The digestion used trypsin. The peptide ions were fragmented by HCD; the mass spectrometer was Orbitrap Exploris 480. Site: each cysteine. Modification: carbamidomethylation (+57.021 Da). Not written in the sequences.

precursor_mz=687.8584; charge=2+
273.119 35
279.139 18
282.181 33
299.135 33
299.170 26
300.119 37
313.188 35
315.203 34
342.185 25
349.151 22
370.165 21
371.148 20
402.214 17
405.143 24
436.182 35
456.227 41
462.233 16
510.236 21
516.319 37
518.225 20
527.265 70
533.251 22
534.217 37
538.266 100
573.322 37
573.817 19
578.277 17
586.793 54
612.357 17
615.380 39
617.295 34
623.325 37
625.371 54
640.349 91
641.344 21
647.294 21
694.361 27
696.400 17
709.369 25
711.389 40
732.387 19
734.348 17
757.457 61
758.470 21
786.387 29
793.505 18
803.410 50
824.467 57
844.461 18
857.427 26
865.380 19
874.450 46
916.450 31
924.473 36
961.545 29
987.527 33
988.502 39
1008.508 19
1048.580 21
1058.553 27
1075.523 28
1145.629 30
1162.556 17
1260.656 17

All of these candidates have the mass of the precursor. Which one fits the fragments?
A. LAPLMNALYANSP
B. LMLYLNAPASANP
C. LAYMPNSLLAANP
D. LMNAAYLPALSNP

A

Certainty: confident
Fragment ions: 282.181 b3, 640.349 b6, 711.389 b7, 824.467 b8, 987.527 b9, 1058.553 b10, 299.135 y3-H2O, 300.119 y3-NH3, 534.217 y5-NH3, 647.294 y6-NH3, 1075.523 y10-H2O, 623.325 b6-NH3, 694.361 b7-NH3, 612.357 a6, 273.119 int ANS, 299.170 int NAL, 342.185 int PLM, 349.151 int YAN, 436.182 int YANS, 456.227 int PLMN, 462.233 int NALY, 527.265 int PLMNA